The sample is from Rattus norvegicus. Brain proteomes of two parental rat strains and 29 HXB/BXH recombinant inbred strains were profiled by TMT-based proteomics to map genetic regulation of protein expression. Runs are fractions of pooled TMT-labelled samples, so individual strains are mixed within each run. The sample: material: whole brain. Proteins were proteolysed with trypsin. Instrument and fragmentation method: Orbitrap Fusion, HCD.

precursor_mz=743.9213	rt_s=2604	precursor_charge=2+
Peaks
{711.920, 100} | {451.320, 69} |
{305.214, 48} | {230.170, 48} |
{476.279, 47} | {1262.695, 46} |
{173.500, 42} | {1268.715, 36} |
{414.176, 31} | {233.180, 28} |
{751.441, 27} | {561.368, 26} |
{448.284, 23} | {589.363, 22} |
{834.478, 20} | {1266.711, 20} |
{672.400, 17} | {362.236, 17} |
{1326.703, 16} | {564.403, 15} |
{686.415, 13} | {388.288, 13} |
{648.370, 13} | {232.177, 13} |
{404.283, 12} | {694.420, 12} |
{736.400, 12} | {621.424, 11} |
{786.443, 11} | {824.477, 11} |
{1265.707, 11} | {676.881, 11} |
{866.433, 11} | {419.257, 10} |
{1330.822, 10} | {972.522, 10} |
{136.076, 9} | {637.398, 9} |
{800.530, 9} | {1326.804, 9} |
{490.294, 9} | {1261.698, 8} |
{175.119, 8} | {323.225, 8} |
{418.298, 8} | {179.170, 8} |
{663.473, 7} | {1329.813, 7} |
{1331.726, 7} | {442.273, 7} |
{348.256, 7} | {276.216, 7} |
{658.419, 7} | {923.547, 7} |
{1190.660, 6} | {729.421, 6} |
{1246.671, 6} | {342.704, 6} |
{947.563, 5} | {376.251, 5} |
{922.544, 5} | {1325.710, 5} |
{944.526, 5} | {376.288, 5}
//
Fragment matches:
mz,ion
305.214,intact tag
362.236,b1
448.284,a2
451.320,y1
476.279,b2
561.368,a3
589.363,b3
637.398,y2
672.400,b4-CH4SO
694.420,y3
711.920,precursor-CH4SO(2+)
729.421,b5-CH4SO
736.400,b4
751.441,y4
786.443,b6-CH4SO
834.478,y5-CH4SO
947.563,y6-CH4SO
972.522,b7-CH4SO
Call: [TMTpro]-GNLM[Oxidation]GGWK[TMTpro] (confidence 0.99)
Modified residues: a TMTpro tag on the N-terminus, oxidation on M4 and a TMTpro tag on K8 | Molecular formula: C54[13C]14H109N13[15N]4O17S | Intensity explained: 45% | Bond coverage: 7 of 7 | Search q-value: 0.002 | Precursor neutral mass: 1485.828 Da